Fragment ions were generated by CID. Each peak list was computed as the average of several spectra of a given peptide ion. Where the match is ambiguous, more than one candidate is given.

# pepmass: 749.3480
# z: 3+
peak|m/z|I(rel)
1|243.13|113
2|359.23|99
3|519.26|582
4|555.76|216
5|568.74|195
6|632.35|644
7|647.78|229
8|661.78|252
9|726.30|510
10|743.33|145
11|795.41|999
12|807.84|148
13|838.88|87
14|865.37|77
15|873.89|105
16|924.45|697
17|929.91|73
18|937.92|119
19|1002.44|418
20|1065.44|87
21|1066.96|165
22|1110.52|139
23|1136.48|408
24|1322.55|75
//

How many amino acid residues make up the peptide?
A total of 20 residues.

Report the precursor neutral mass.
Evaluating 3 × (m/z − 1.00728) gives 2245.022 Da.

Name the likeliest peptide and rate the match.
- LEEQAEHGGGGAWEYLC[+57.0215]LAR [99%]

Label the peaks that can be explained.
b2 (243.13), y3 (359.23), y4 (519.26), y8++ (555.76), b12++ (568.74), y5 (632.35), b13++ (661.78), b14++ (726.30), precursor-H2O+++ (743.33), y6 (795.41), b15++ (807.84), y16-NH3++ (865.37), y16++ (873.89), y7 (924.45), y17++ (937.92), y18++ (1002.44), b11 (1065.44), y19++ (1066.96), y8 (1110.52), b12 (1136.48), b13 (1322.55)

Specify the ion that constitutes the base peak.
That peak, m/z 795.41, is y6: the last 6 residues (YLCLAR), charge 1+.